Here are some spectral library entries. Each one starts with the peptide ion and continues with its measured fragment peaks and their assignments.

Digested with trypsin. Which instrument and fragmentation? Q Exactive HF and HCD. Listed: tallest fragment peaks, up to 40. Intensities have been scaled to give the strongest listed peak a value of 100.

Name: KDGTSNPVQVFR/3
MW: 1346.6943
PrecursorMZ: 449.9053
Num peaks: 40
110.071 7
120.081 32 imm F
129.102 53
130.086 5
136.076 16
147.112 8
159.092 5
169.133 15 internal PV-CO
170.060 6
173.128 5
175.118 17 y1
197.127 5 internal PV
201.122 5
233.165 12
242.185 5
261.159 5
305.160 6 y2-NH3
322.186 7 y2
342.691 7
373.217 6 y6++
421.255 14 y3
423.221 7
441.195 6
471.219 5 b5-H2O
531.302 12 y4-H2O
532.290 15 y4-NH3
547.318 8
549.312 100 y4
550.226 4
558.250 5
568.235 9
585.261 5 b6-H2O
586.244 25 b6-NH3
603.271 72 b6
648.379 10 y5
677.343 5
712.330 8
745.427 8 y6
827.429 4
845.433 35
Assignment confidence: very strong, 99%